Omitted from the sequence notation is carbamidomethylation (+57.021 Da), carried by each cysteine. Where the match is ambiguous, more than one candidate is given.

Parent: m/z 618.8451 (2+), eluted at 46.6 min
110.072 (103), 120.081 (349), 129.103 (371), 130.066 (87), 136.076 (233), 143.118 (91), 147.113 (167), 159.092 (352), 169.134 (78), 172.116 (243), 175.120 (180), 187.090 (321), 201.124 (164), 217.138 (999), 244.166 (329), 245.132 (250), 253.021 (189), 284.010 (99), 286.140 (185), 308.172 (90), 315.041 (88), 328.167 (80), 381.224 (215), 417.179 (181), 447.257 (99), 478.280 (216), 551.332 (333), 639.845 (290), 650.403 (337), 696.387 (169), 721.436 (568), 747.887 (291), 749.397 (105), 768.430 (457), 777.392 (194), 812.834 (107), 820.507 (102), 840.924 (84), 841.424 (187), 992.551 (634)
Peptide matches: {"MLGDVAVAVHPK": 0.99}
Calculated mass: 1235.6696 Da
Matched intensity: 51%
Backbone bonds with an ion: 8 of 11
Source protein: Valine--tRNA ligase (VARS1, P26640)
Position in protein: 541-552
Residues whose order the peaks leave open: M1-L2, G3-D4, A8-V9
Peaks accounted for: 147.113: y(1) | 244.166: y(2) | 381.224: y(3) | 551.332: y(5) | 650.403: y(6) | 721.436: y(7) | 820.507: y(8) | 992.551: y(10) | 245.132: b(2) | 417.179: b(4) | 129.103: y(1)-H2O | 217.138: a(2) | 286.140: internal LGD | 308.172: internal AVH | 110.072: imm(H)

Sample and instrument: The sample was obtained from Homo sapiens. Fragmented using HCD.